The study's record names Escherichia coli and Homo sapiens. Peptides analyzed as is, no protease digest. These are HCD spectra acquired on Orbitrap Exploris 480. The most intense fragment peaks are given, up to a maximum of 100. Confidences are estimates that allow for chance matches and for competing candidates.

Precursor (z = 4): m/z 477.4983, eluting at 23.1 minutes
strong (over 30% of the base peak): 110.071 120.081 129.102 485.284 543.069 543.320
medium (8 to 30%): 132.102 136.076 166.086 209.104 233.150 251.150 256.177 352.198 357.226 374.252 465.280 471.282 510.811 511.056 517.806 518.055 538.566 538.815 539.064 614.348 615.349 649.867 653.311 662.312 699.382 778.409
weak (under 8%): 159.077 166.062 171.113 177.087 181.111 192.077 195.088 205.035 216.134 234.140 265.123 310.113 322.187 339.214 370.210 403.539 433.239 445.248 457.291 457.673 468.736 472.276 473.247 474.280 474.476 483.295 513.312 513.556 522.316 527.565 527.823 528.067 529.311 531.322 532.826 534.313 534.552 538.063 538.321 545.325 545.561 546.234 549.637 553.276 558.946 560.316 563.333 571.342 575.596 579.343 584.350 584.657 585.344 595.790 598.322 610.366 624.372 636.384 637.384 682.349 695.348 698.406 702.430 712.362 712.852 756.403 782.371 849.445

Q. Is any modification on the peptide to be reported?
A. No modification to report.

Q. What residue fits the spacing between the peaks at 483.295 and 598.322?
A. Here the gap is 115.027, a match for aspartate (D) with its residue mass of 115.027.

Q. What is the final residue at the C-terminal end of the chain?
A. Residue: leucine or isoleucine (L/I).

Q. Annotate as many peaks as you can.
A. y1 +L = 132.102 | y2 +T = 233.150 | y3 +H = 370.210 | y4 +I = 483.295 | y5 +D = 598.322 | y6 +N = 712.362 | y11+++ = 403.539 | y12++ +D = 662.312 | b2 +RV = 256.177 | b3 +T = 357.226 | b4 +Q = 485.284 | b5 +V = 584.350 | b6 +D = 699.382 | b7 +G = 756.403 | b13++ = 712.852 | b15+++ +IH = 558.946 | y3-H2O = 352.198 | y4-H2O = 465.280 | y12-H2O++ = 653.311 | b2-NH3++ = 120.081 | b3-H2O = 339.214 | b4-H2O++ = 234.140 | b6-NH3 = 682.349 | a4 = 457.291 | precursor-NH3++++ = 473.247 | int. DGH = 310.113 | imm. H = 110.071

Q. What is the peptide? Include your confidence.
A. RVTQVDGHSSKNDIHTL
How sure: secure
Close rivals: none found

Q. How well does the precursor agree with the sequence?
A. Compared with the calculated m/z (477.4987), the error amounts to -0.8 ppm.

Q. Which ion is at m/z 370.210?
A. The signal at m/z 370.210 is annotated y3: the last 3 residues (HTL), charge 1+.

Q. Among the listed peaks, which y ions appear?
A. y1, y2, y3, y4, y5, y6, y11 and y12.

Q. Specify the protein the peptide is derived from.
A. Eukaryotic translation elongation factor 1 epsilon-1 (EEF1E1, O43324, Homo sapiens), residues 78 to 94.